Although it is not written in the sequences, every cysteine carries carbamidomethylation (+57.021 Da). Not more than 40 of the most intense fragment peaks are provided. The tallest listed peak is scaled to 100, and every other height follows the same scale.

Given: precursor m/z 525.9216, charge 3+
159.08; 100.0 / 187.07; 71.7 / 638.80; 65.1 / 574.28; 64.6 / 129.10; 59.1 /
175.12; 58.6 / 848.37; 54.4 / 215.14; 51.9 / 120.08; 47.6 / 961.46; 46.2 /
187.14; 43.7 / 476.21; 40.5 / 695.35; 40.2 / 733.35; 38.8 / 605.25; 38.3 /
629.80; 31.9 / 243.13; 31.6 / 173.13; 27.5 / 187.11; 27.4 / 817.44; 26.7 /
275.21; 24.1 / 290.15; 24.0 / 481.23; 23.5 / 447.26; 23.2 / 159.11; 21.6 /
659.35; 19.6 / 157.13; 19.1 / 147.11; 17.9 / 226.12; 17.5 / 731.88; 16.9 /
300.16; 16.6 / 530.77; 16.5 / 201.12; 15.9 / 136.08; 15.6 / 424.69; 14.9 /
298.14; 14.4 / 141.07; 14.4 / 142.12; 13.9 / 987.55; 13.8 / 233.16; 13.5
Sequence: DALESVLDKEGEDR [99%]
Molecular formula: C64H106N18O28 | Calculated mass: 1574.7424 Da | Share of listed intensity explained: 66% | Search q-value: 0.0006 | Observed mass: 1574.743 Da
Annotation: 175.12 is y(1); 290.15 is y(2); 476.21 is y(4); 605.25 is y(5); 733.35 is y(6); 848.37 is y(7); 424.69 is y(7) 2+; 961.46 is y(8); 481.23 is y(8) 2+; 530.77 is y(9) 2+; 574.28 is y(10) 2+; 638.80 is y(11) 2+; 695.35 is y(12) 2+; 187.07 is b(2); 300.16 is b(3); 629.80 is y(11)-H2O 2+; 159.08 is a(2); 159.11 is int. SV-CO; 187.11 is int. SV; 215.14 is int. LE-CO; 243.13 is int. LE

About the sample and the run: Enzyme: trypsin. These spectra were measured on Q Exactive HF.